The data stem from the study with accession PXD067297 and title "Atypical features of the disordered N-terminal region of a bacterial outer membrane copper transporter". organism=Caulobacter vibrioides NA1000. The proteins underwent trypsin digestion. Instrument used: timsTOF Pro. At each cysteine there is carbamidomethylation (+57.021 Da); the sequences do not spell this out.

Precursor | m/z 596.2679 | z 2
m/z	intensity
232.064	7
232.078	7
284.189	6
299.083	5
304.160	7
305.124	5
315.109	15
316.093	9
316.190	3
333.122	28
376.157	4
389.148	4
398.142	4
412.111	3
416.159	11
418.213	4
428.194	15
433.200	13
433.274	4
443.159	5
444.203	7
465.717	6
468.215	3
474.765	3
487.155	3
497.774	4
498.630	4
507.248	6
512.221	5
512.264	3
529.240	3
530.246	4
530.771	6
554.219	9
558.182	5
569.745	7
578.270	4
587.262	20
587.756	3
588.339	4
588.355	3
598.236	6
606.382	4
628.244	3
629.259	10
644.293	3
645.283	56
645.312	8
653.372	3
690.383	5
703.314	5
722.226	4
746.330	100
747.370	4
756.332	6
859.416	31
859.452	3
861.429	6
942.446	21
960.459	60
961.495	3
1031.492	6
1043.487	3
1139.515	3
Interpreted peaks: 304.16 is y2, 433.20 is y3, 645.28 is y5, 746.33 is y6, 859.42 is y7, 960.46 is y8, 1031.49 is y9, 232.08 is b2, 333.12 is b3, 942.45 is y8-H2O, 507.25 is y9-H2O++, 315.11 is b3-H2O, 428.19 is b4-H2O, 529.24 is b5-H2O, 305.12 is a3, 587.26 is p-H2O++, 587.76 is p-NH3++
Leading candidate: CATITPDEQ(deam)R (0.99)
Chemical formula: C47H78N14O20S
Mass error: -2.1 ppm
Explained intensity: 63%
Bond coverage: 7 of 9
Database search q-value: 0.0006
Protein's organism: Caulobacter vibrioides